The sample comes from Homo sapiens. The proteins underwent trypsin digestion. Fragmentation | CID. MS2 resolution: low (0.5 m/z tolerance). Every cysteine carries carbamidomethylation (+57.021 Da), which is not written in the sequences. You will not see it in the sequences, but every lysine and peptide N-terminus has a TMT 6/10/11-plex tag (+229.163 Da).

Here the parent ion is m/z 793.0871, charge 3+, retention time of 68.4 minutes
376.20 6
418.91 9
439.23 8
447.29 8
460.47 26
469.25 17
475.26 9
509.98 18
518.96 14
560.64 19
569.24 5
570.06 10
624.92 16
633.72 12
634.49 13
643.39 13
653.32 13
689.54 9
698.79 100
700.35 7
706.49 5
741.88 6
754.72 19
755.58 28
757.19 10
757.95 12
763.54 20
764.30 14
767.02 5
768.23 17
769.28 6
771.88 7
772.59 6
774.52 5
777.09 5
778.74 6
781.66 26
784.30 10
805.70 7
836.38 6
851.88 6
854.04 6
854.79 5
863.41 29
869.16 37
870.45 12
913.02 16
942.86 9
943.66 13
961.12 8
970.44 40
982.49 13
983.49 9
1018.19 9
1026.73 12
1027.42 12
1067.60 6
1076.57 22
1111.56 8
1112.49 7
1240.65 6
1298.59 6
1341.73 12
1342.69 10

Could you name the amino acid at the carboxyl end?
A = alanine.

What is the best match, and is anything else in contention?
{"LQVEHTVTEEITDVDLVHA": "very high"}

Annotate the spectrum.
418.91 -> b5 2+, 439.23 -> y4, 469.25 -> b6 2+, 518.96 -> b7 2+, 569.24 -> b8 2+, 624.92 -> b9-H2O 2+, 633.72 -> b9 2+, 653.32 -> y6, 698.79 -> b10 2+, 754.72 -> b11 2+, 763.54 -> b18 3+, 768.23 -> y7, 769.28 -> y7 M+1, 805.70 -> b12 2+, 836.38 -> b5, 854.04 -> b13-H2O 2+, 863.41 -> b13 2+, 869.16 -> y8, 961.12 -> b15-H2O 2+, 970.44 -> b15 2+, 982.49 -> y9, 983.49 -> y9 M+1, 1018.19 -> y18 2+ or b16-NH3 2+, 1026.73 -> b16 2+, 1076.57 -> b17 2+, 1111.56 -> y10, 1240.65 -> y11, 1341.73 -> y12, 1342.69 -> y12 M+1

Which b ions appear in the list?
b5, b6, b7, b8, b9, b10, b11, b12, b13, b15, b16, b17 and b18.

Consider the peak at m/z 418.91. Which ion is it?
What appears at m/z 418.91 is b5 2+, namely the first 5 residues (LQVEH), charge 2+.

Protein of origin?
Pyruvate carboxylase, mitochondrial (PC, P11498), residues 329 to 347.